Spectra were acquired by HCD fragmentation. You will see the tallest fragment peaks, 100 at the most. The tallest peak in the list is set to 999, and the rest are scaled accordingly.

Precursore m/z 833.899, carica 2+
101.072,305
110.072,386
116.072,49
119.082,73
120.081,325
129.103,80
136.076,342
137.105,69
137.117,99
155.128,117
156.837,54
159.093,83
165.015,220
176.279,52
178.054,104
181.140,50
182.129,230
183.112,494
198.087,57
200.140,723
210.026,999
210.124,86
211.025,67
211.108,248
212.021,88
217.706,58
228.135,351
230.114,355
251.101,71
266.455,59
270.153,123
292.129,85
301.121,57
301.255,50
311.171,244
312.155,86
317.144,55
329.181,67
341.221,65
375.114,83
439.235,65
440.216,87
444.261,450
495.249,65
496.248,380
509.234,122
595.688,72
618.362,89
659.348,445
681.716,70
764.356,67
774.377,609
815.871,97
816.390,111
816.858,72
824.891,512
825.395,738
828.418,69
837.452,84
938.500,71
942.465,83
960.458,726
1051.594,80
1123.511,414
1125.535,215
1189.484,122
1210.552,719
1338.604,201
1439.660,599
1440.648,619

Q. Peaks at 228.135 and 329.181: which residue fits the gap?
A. The step is 101.046; threonine (T) has residue mass 101.048 and matches it.

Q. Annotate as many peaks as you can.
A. 101.07 is a1; 136.08 is imm Y; 159.09 is imm W; 200.14 is a2; 210.12 is b2-H2O; 211.11 is b2-NH3; 228.14 is b2; 230.11 is int TQ; 251.10 is int SY; 311.17 is b3-H2O; 312.16 is b3-NH3; 317.14 is int TQS; 329.18 is b3; 439.24 is b4-H2O; 440.22 is b4-NH3; 444.26 is y4; 659.35 is y6; 774.38 is y7; 824.89 is precursor-H2O²⁺; 825.40 is precursor-NH3²⁺; 960.46 is y8; 1123.51 is y9; 1210.55 is y10; 1338.60 is y11; 1439.66 is y12

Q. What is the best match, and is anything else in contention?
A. {"QVTQSYWDTNPTRA": "firm"}

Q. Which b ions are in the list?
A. b2 and b3.